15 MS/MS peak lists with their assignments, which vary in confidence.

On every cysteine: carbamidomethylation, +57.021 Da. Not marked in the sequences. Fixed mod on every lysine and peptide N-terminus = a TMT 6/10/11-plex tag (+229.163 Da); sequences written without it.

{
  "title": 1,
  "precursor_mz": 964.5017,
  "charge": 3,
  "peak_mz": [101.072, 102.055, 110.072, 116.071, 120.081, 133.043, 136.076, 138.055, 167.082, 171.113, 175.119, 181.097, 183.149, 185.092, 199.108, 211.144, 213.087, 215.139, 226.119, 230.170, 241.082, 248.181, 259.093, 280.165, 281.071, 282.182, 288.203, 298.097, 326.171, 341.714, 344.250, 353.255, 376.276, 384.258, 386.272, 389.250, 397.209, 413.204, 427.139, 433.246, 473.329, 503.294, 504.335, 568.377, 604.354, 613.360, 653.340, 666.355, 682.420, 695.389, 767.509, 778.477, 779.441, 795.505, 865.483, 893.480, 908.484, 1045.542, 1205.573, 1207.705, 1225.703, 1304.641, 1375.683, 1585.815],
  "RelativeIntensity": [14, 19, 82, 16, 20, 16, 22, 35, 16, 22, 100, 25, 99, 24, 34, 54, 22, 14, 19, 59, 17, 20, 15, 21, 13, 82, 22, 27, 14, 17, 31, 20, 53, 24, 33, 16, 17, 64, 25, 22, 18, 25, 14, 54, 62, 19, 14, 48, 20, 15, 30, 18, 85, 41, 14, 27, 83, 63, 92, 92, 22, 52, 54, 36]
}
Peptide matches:
1. RLS(ph)NLPTVDPIAVCHELYNTIR selected as M+1 (0.99)
From protein: Protein polybromo-1 (PBRM1, Q86U86); Protein positions: 37-58; Organism: Homo sapiens; Measured neutral mass: 2890.483 Da (M+1 peak)
Assignments: y1 at 175.119, y2 at 288.203, y3 at 389.250, y4 at 503.294, y6 at 779.441, y7 at 908.484, y8 at 1045.542, y9 at 1205.573, y10 at 1304.641, y11 at 1375.683, y13 at 1585.815, b1 at 386.272, b3 at 666.355, b5 at 893.480, b9++ at 653.340, b3-H3PO4 at 568.377, b4-H3PO4 at 682.420, b4-H3PO4++ at 341.714, b5-H3PO4 at 795.505, b9-H3PO4 at 1207.705, b9-H3PO4++ at 604.354, a5 at 865.483, int AV at 171.113, int PT-H2O at 181.097, int LP-CO at 183.149, int DP-CO at 185.092, int PT at 199.108, int LP at 211.144, int DP at 213.087, int TI at 215.139, int PIA at 282.182, int CH at 298.097, int DPI at 326.171, int DPIA at 397.209, int PTVD at 413.204, int CHE at 427.139, imm. E at 102.055, imm. H at 110.072, imm. C(cam) at 133.043, imm. Y at 136.076, intact tag at 230.170

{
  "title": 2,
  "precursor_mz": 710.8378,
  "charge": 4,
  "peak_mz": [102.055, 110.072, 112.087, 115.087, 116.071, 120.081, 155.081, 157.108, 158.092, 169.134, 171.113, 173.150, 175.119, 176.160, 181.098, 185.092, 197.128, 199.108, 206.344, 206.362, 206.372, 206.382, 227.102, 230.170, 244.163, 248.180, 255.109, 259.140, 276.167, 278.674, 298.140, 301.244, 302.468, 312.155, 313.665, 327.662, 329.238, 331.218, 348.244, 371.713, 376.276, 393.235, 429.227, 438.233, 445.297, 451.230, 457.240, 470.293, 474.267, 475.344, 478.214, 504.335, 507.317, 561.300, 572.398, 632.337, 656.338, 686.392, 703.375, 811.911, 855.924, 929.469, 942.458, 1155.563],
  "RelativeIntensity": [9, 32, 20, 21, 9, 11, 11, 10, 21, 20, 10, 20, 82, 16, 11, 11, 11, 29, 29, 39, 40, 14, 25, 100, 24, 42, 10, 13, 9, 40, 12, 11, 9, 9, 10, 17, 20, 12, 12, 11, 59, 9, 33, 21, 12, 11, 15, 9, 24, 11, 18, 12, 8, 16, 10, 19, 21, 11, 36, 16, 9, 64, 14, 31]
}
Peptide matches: unidentified
Measured neutral mass: 2839.322 Da

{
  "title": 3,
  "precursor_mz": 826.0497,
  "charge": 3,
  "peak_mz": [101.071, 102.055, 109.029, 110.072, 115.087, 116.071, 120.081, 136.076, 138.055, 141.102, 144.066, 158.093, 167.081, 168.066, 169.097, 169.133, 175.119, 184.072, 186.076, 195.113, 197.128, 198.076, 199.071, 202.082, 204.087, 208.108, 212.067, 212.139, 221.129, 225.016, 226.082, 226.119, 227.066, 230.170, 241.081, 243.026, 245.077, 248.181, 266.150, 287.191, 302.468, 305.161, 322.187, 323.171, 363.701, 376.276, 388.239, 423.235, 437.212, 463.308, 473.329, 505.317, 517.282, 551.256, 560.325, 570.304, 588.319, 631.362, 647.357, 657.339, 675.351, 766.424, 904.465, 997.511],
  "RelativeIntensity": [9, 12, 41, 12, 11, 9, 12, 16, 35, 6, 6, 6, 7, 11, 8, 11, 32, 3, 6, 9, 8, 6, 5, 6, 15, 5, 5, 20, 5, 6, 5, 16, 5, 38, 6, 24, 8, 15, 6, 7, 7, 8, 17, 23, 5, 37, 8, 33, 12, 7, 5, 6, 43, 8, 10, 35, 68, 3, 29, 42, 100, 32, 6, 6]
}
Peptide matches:
1. GTEASPPQNNSGSSS(ph)PVFTFR (0.65)
2. GTEASPPQNNSGS(ph)SSPVFTFR (0.15)
3. GTEASPPQNNSGSS(ph)SPVFTFR (0.10)
4. GTEASPPQNNS(ph)GSSSPVFTFR (0.05)
These differ only in where the modification sits.
From protein: Calmodulin-regulated spectrin-associated protein 3 (CAMSAP3, Q9P1Y5); Protein positions: 337-357; Organism: Homo sapiens; Measured neutral mass: 2475.127 Da
Assignments (first sequence): y1 at 175.119, y2 at 322.187, y3 at 423.235, y4 at 570.304, y6 at 766.424, b1 at 287.191, b2 at 388.239, b3 at 517.282, b4 at 588.319, b5 at 675.351, b8 at 997.511, y1-NH3 at 158.093, y2-NH3 at 305.161, b5-H2O at 657.339, a4 at 560.325, a5 at 647.357, int PV-CO at 169.133, int NS-H2O at 184.072, int PP at 195.113, int PV at 197.128, int NS at 202.082, int PQ at 226.119, int PPQ at 323.171, int PPQN at 437.212, int PPQNN at 551.256, imm. Q at 101.071, imm. E at 102.055, imm. F at 120.081, intact tag at 230.170

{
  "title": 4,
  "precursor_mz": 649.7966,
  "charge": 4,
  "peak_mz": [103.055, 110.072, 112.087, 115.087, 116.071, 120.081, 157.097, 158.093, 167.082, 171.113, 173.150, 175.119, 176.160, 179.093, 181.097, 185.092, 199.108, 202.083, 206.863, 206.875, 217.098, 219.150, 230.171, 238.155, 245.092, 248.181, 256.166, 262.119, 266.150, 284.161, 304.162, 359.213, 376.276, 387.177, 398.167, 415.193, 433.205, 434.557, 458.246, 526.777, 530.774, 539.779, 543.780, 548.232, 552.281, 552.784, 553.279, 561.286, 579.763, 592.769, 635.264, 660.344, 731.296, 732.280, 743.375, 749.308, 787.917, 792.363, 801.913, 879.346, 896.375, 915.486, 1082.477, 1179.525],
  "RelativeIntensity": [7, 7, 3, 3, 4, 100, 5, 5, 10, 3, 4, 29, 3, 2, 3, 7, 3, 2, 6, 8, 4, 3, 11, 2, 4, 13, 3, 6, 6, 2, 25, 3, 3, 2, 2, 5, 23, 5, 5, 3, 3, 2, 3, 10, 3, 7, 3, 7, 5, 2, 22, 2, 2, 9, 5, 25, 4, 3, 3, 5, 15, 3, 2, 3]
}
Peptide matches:
1. ERERDHS(ph)PTPSVFNSDEER (0.95)
Mass error: +0.7 ppm; From protein: Pre-mRNA 3'-end-processing factor FIP1 (FIP1L1, Q6UN15); Protein positions: 486-504; Organism: Homo sapiens; Measured neutral mass: 2595.157 Da
Assignments: y1 at 175.119, y2 at 304.162, y3 at 433.205, y4 at 548.232, y5 at 635.264, y6 at 749.308, y7 at 896.375, y9 at 1082.477, y10 at 1179.525, b1 at 359.213, b5 at 915.486, b5++ at 458.246, b6++ at 526.777, y1-NH3 at 158.093, y3-H2O at 415.193, y6-H2O at 731.296, y6-NH3 at 732.280, y7-NH3 at 879.346, b7-H3PO4++ at 561.286, b9-H3PO4++ at 660.344, b11-H2O++ at 792.363, b12-H3PO4++ at 801.913, int PS-CO at 157.097, int PS-H2O at 167.082, int PT-CO at 171.113, int PT-H2O at 181.097, int PS at 185.092, int PT at 199.108, int NS at 202.083, int FN at 262.119, int PSV-H2O at 266.150, int PSV at 284.161, imm. H at 110.072, imm. R-NH3 at 112.087, imm. F at 120.081, intact tag at 230.171

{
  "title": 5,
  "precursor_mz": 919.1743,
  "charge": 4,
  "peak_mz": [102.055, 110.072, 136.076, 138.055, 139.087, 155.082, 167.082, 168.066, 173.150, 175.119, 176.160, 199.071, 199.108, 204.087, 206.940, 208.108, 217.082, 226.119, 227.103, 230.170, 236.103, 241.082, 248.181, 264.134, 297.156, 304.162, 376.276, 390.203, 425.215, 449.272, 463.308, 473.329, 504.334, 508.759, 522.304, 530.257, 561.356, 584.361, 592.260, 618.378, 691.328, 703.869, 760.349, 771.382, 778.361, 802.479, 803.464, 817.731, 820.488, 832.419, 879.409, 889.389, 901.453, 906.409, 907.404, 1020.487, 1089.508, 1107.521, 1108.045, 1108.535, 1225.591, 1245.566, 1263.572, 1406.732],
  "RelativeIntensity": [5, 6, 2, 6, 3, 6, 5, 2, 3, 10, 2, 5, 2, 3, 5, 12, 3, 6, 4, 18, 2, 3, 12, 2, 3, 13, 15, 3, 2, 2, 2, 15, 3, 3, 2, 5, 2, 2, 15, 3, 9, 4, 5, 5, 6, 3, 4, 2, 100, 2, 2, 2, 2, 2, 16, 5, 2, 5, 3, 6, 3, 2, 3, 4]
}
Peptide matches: unidentified
Measured neutral mass: 3672.668 Da

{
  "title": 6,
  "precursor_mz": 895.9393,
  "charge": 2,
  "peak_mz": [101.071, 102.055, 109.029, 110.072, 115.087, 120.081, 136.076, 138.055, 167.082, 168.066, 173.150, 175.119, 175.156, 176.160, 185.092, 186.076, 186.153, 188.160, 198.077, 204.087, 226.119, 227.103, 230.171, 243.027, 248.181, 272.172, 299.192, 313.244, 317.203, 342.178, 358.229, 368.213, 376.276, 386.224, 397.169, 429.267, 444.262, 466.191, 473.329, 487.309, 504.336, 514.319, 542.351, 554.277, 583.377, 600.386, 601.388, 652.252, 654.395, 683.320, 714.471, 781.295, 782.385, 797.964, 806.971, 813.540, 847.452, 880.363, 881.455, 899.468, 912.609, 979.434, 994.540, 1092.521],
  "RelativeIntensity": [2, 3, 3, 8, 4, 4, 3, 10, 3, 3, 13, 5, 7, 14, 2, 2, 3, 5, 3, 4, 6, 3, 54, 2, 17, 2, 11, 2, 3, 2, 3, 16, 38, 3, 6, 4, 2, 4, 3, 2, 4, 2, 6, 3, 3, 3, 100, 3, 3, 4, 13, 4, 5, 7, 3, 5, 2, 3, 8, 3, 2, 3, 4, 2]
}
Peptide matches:
1. S(ph)S(ph)GEEVVIPQK (0.99)
Mass error: -1.6 ppm; From protein: Nucleolin (NCL, P19338); Protein positions: 41-51; Organism: Homo sapiens; Measured neutral mass: 1789.864 Da
Assignments: y1 at 376.276, y2 at 504.336, y3 at 601.388, y4 at 714.471, y5 at 813.540, y6 at 912.609, b1 at 397.169, y2-NH3 at 487.309, y3-H2O at 583.377, b2-H3PO4 at 466.191, b4-H3PO4 at 652.252, b5-H3PO4 at 781.295, b6-H3PO4 at 880.363, b7-H3PO4 at 979.434, b8-H3PO4 at 1092.521, imm. Q at 101.071, imm. E at 102.055, intact tag at 230.171

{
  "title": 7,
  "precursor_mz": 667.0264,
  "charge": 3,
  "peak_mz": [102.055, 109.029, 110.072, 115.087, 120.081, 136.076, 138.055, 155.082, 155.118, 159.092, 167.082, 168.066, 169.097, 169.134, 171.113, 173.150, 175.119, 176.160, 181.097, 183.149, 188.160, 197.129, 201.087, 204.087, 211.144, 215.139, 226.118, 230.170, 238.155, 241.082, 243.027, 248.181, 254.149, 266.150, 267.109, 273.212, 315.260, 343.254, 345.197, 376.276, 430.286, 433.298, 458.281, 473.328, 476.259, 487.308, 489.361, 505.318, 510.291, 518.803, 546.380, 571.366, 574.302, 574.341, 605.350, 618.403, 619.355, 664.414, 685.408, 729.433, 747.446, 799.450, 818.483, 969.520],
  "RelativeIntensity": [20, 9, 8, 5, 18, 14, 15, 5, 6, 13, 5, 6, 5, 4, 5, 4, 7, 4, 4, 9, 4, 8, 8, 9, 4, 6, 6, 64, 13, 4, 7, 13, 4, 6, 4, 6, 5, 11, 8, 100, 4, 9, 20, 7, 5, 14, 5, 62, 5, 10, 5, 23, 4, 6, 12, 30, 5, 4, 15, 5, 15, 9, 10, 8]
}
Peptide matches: unknown
Measured neutral mass: 1998.057 Da

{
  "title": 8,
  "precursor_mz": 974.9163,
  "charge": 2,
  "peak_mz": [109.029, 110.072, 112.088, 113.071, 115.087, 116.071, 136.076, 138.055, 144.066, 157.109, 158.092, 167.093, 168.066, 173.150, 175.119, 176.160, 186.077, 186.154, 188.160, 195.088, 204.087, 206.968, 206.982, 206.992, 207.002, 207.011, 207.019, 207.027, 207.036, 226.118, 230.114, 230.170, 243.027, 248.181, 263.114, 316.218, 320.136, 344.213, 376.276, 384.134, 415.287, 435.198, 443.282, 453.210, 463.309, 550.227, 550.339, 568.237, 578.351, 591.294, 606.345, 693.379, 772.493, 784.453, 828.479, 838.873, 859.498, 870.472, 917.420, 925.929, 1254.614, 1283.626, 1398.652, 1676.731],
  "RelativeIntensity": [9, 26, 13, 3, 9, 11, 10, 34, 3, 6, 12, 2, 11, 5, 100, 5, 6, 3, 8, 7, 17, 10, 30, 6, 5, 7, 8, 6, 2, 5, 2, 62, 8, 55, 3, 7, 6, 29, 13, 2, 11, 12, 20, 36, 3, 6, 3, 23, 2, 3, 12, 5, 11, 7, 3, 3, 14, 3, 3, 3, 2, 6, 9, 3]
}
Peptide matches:
1. NVYSS(ph)SRYDDYDR (0.55)
2. NVYSSS(ph)RYDDYDR (0.40)
These differ only in where the modification sits.
From protein: Serine/arginine-rich splicing factor 10 (SRSF10, O75494); Protein positions: 103-115; Organism: Homo sapiens; Measured neutral mass: 1947.818 Da
Assignments (first sequence): y1 at 175.119, y3 at 453.210, y4 at 568.237, b1 at 344.213, b2 at 443.282, b3 at 606.345, b4 at 693.379, y1-H2O at 157.109, y1-NH3 at 158.092, y3-H2O at 435.198, y4-H2O at 550.227, b9-H3PO4 at 1283.626, b10-H3PO4 at 1398.652, b12-H3PO4 at 1676.731, b12-H3PO4++ at 838.873, a1 at 316.218, a2 at 415.287, a3 at 578.351, prec-H3PO4++ at 925.929, imm. R-NH3 at 112.088, imm. Y at 136.076, intact tag at 230.170

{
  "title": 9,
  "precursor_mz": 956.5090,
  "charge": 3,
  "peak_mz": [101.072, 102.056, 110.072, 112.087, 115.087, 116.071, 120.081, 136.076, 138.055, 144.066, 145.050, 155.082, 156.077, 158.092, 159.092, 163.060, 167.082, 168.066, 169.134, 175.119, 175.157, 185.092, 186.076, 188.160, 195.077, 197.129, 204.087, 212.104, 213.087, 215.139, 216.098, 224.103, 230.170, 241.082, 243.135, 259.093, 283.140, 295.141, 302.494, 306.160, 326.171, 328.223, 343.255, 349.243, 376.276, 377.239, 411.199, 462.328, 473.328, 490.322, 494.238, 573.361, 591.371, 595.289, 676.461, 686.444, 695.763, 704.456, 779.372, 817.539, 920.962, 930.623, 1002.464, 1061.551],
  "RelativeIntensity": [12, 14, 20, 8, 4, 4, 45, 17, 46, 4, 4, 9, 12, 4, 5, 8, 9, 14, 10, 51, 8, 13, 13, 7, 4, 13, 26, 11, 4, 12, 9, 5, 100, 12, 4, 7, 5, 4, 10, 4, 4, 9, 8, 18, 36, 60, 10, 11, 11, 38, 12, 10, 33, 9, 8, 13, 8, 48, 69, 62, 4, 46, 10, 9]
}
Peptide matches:
1. FITLLLPGGAQTAVRPGS(ph)PSTSTMR (0.95)
Mass error: +2.5 ppm; From protein: Transformation/transcription domain-associated protein (TRRAP, Q9Y4A5); Protein positions: 1611-1635; Organism: Homo sapiens; Measured neutral mass: 2866.505 Da
Assignments: y1 at 175.119, y2 at 306.160, y4 at 494.238, y5 at 595.289, y7 at 779.372, b1 at 377.239, b2 at 490.322, b3 at 591.371, b4 at 704.456, b5 at 817.539, b6 at 930.623, y1-NH3 at 158.092, y10-H3PO4 at 1002.464, b3-H2O at 573.361, b4-H2O at 686.444, a1 at 349.243, a2 at 462.328, a4 at 676.461, int PG at 155.082, int PS-H2O at 167.082, int PS at 185.092, int IT-H2O at 197.129, int PGG at 212.104, int IT at 215.139, int PGGA at 283.140, int ITL at 328.223, int PGGAQ at 411.199, imm. Q at 101.072, imm. R-NH3 at 112.087, imm. F at 120.081, intact tag at 230.170

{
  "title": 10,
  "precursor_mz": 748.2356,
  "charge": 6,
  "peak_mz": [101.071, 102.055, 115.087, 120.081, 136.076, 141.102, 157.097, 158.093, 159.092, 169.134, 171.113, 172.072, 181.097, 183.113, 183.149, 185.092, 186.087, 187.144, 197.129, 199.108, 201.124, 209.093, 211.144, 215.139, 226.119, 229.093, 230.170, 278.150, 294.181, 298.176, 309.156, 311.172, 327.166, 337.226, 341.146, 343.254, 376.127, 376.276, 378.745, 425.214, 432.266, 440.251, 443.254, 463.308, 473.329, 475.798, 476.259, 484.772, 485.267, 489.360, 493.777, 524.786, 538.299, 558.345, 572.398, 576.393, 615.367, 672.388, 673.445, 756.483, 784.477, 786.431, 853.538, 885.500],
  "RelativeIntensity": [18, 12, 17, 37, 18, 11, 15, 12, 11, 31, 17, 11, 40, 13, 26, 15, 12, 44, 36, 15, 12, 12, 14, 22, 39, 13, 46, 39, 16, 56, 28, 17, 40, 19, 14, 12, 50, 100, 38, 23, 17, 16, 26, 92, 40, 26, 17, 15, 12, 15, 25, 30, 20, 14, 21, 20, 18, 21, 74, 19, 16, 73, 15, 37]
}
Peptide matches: unassigned
Measured neutral mass: 4483.370 Da

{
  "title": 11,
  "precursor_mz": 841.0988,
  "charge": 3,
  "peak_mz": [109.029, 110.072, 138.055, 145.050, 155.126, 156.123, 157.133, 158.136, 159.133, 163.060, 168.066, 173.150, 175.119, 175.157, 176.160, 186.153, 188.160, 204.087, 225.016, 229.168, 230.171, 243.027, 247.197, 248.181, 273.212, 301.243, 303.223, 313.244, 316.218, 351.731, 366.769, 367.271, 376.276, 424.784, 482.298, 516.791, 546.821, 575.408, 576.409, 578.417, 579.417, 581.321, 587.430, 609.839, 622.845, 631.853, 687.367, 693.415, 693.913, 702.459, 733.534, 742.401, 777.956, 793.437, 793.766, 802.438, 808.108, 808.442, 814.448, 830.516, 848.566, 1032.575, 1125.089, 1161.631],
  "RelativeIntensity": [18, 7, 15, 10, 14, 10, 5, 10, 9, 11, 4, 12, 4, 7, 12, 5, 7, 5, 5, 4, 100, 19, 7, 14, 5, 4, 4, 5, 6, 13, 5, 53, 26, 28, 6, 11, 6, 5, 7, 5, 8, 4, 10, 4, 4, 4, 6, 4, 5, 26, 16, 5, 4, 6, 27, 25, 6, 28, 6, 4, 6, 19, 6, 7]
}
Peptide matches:
1. KDQSDET(ph)SEDDKK (0.65)
2. KDQSDETS(ph)EDDKK (0.30)
These differ only in where the modification sits.
From protein: Transcriptional regulator ATRX (ATRX, P46100); Protein positions: 971-983; Organism: Homo sapiens; Measured neutral mass: 2520.275 Da
Assignments (first sequence): y1 at 376.276, y2 at 733.534, y2++ at 367.271, y3 at 848.566, y3++ at 424.784, y4++ at 482.298, y5++ at 546.821, b1 at 587.430, b2 at 702.459, b2++ at 351.731, b3 at 830.516, b5 at 1032.575, b5++ at 516.791, y7-H3PO4++ at 631.853, prec-H3PO4+++ at 808.442, intact tag at 230.171

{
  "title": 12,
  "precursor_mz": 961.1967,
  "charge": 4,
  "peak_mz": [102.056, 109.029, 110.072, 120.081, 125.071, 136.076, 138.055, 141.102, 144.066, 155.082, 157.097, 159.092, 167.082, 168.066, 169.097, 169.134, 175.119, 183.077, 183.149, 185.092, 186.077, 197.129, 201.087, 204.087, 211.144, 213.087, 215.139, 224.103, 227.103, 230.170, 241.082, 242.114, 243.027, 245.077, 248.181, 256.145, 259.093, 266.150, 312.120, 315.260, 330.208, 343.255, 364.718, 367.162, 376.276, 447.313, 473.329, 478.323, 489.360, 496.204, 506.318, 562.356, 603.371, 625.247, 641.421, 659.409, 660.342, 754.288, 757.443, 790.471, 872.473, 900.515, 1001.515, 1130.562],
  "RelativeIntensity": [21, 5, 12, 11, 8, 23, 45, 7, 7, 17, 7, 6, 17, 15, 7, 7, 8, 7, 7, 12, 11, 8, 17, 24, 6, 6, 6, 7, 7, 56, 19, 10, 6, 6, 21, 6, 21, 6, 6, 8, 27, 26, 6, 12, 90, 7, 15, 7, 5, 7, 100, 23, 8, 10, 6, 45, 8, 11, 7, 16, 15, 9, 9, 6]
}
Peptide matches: not identified
Measured neutral mass: 3840.758 Da

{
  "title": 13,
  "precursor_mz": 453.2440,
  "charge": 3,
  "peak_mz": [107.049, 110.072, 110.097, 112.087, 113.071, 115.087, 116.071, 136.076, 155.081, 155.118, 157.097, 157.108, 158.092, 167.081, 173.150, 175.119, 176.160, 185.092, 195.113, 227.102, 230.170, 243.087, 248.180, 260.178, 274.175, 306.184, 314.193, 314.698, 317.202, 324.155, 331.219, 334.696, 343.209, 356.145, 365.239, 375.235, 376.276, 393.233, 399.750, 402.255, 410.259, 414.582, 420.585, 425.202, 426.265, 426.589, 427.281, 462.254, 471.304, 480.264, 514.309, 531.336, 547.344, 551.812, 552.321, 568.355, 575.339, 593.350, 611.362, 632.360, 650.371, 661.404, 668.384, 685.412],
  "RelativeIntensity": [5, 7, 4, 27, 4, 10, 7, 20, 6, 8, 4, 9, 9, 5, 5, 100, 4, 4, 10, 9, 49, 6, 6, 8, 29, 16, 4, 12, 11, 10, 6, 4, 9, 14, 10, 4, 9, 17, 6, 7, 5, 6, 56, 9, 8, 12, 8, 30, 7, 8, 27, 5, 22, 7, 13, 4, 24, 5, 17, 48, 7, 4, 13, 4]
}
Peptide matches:
1. YS(ph)LGPSLRR (0.99)
Mass error: -1.2 ppm; From protein: Inositol 1,4,5-trisphosphate-gated calcium channel ITPR3 (ITPR3, Q14573); Protein positions: 1842-1850; Organism: Homo sapiens; Measured neutral mass: 1356.710 Da
Assignments: y1 at 175.119, y2 at 331.219, y4 at 531.336, y5++ at 314.698, y6 at 685.412, y6++ at 343.209, y7++ at 399.750, b1 at 393.233, y1-H2O at 157.108, y1-NH3 at 158.092, y2-NH3 at 314.193, y3-NH3 at 427.281, y4-NH3 at 514.309, y5-NH3 at 611.362, y5-NH3++ at 306.184, y6-NH3 at 668.384, y6-NH3++ at 334.696, b2-H3PO4 at 462.254, b3-H3PO4 at 575.339, b4-H3PO4 at 632.360, a1 at 365.239, prec-H3PO4+++ at 420.585, int GP at 155.081, int PS-CO at 157.097, int PS-H2O at 167.081, int PS at 185.092, imm. R-NH3 at 112.087, imm. Y at 136.076, intact tag at 230.170

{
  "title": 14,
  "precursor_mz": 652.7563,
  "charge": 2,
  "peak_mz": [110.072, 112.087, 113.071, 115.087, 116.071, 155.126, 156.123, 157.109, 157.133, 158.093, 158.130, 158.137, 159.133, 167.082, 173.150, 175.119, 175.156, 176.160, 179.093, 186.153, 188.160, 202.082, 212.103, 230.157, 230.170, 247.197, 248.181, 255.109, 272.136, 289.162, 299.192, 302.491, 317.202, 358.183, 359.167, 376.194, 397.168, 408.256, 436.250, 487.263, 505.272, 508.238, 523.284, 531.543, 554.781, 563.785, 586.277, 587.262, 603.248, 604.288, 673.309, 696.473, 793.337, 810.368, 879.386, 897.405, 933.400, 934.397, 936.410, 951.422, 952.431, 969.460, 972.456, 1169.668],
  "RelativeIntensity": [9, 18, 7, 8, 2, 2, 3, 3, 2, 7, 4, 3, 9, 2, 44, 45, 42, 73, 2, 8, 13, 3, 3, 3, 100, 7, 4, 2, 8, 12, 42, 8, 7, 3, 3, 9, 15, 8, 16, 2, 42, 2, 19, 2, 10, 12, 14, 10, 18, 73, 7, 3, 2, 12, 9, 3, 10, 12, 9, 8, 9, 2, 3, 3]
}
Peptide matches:
1. S(ph)HS(ph)PMSNR (0.99)
Mass error: -0.3 ppm; From protein: Transformer-2 protein homolog alpha (TRA2A, Q13595); Protein positions: 98-105; Organism: Homo sapiens; Measured neutral mass: 1303.498 Da
Assignments: y1 at 175.119, y2 at 289.162, y3 at 376.194, y5 at 604.288, b1 at 397.168, y1-H2O at 157.109, y1-NH3 at 158.093, y2-NH3 at 272.136, y3-H2O at 358.183, y3-NH3 at 359.167, y5-H2O at 586.277, y5-NH3 at 587.262, y6-H3PO4 at 673.309, y7-H3PO4 at 810.368, b2-H3PO4 at 436.250, b3-H3PO4 at 603.248, imm. H at 110.072, imm. R-NH3 at 112.087, intact tag at 230.170

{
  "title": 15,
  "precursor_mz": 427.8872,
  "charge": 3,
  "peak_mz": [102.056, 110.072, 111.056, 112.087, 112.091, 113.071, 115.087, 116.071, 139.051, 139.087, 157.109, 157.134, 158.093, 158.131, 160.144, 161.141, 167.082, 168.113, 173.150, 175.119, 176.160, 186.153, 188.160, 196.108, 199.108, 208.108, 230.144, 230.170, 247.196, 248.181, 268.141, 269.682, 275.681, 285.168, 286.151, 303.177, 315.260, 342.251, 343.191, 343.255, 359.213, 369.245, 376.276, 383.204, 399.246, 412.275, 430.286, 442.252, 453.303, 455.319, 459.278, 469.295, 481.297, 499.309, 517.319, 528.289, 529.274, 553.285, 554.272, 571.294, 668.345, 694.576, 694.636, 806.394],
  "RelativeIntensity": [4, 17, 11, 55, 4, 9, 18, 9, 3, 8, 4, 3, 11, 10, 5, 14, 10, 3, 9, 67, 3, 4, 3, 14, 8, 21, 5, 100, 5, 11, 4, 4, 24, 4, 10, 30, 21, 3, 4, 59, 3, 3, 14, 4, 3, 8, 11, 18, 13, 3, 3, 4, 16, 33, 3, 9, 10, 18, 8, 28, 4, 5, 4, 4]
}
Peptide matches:
1. LSS(ph)PERQR (0.90)
Mass error: -3.4 ppm; Measured neutral mass: 1280.640 Da
Assignments: y1 at 175.119, y2 at 303.177, y3 at 459.278, y3++ at 230.144, y5++ at 343.191, b1 at 343.255, b2 at 430.286, b7++ at 554.272, y1-H2O at 157.109, y1-NH3 at 158.093, y2-H2O at 285.168, y2-NH3 at 286.151, y3-NH3 at 442.252, y4-NH3 at 571.294, y5-NH3 at 668.345, b2-H2O at 412.275, b3-H3PO4 at 499.309, a1 at 315.260, int PER at 383.204, imm. E at 102.056, imm. R-NH3 at 112.087, intact tag at 230.170

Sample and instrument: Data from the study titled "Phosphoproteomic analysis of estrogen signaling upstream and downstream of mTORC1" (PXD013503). This one is from Homo sapiens. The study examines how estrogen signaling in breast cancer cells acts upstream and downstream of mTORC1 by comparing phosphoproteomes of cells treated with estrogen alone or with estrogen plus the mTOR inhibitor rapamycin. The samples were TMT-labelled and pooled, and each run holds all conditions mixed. Cells digested with trypsin, TMT-labelled, phosphopeptide-enriched and fractionated; LC-MS/MS on a Q Exactive. Which instrument? Q Exactive.